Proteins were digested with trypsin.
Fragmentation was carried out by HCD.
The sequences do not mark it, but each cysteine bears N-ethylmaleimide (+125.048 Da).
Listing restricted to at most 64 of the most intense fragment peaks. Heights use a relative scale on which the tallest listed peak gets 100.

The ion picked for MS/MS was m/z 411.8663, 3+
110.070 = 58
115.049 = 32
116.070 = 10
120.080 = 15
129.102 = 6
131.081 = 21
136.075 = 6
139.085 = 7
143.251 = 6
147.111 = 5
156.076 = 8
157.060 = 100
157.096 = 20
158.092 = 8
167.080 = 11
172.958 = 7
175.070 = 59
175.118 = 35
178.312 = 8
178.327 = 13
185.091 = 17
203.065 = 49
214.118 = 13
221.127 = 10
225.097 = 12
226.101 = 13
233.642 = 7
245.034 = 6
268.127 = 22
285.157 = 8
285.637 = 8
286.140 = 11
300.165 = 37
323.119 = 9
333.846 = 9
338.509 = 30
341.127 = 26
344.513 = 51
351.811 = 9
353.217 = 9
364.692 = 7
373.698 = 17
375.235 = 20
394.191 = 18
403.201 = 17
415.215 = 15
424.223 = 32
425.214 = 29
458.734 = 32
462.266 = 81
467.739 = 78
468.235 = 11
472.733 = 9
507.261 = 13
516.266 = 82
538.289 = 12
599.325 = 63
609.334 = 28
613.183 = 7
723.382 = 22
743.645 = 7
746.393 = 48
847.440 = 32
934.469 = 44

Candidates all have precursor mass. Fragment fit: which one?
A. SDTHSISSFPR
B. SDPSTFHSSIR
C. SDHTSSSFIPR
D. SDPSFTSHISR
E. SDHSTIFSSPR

Candidate B, SDPSTFHSSIR. b and y ions matched: 3 for A, 13 for B, 3 for C, 10 for D and 3 for E.

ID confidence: 0.99
Assignments: 516.266 is y(9) 2+, 462.266 is y(4), 467.739 is y(8) 2+, 599.325 is y(5), 175.070 is a(2), 110.070 is immonium H, 344.513 is y(9) 3+, 203.065 is b(2), 746.393 is y(6), 934.469 is y(8), 300.165 is y(5) 2+, 175.118 is y(1), 847.440 is y(7), 458.734 is y(8)-H2O 2+, 424.223 is y(7) 2+, 425.214 is internal-HSSI, 268.127 is internal-PST-H2O, 375.235 is y(3), 157.096 is internal-PS-CO, 185.091 is internal-PS, 373.698 is y(6) 2+, 120.080 is immonium F, 415.215 is y(7)-H2O 2+, 507.261 is y(9)-H2O 2+, 225.097 is internal-HS, 286.140 is internal-PST, 167.080 is internal-PS-H2O, 158.092 is y(1)-NH3, 364.692 is y(6)-H2O 2+